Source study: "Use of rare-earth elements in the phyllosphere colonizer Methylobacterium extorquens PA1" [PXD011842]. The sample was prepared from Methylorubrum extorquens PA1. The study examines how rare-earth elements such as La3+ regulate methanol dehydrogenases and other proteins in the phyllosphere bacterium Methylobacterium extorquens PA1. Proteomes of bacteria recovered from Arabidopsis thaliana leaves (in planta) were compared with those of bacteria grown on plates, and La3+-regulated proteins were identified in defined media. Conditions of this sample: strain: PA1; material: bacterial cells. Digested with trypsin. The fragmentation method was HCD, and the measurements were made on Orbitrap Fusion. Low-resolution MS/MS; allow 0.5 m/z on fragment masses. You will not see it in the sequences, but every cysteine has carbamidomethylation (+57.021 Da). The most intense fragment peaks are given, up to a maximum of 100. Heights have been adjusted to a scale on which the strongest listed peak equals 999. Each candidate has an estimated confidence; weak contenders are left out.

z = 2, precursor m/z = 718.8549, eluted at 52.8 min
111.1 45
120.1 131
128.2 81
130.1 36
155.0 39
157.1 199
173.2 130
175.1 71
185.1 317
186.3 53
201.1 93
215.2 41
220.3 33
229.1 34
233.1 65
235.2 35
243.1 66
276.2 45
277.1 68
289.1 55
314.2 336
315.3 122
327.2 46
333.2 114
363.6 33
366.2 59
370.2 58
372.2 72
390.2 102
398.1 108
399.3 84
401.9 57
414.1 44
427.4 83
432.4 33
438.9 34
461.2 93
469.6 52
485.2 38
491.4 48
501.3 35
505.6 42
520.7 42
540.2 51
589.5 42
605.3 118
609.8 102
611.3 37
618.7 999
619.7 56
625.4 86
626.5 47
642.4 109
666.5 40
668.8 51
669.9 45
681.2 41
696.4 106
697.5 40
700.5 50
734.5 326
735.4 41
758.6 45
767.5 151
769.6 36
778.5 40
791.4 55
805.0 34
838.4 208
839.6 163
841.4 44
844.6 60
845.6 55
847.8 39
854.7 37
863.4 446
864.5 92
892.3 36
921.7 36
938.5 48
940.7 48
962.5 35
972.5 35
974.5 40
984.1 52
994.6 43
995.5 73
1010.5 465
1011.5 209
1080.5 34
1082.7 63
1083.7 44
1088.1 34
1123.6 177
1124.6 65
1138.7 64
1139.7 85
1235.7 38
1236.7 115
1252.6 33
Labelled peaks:
  1010.5 y9
  863.4 y8
  314.2 b3
  734.5 y7
  185.1 b2
  1011.5 y9 isotope
  157.1 a2 or y1-H2O
  1123.6 y10
  120.1 F immonium
  605.3 y6
  333.2 y3
  390.2 y4
  864.5 y8 isotope
  427.4 b4
  372.2 y4-H2O
  175.1 y1
  1124.6 y10 isotope
  491.4 y5
  735.4 y7 isotope
  1235.7 y11-NH3
  1252.6 y11
Best match: LAELFEENTGASR
Confidence: 0.99
Lower-ranked matches: nothing close
Chemical formula: C61H97N17O23; Calculated mass: 1435.6943 Da; Share of listed intensity explained: 38%; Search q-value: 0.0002; Measured neutral mass: 1435.695 Da; Stretches of unproven order: L1-A2, A11-S12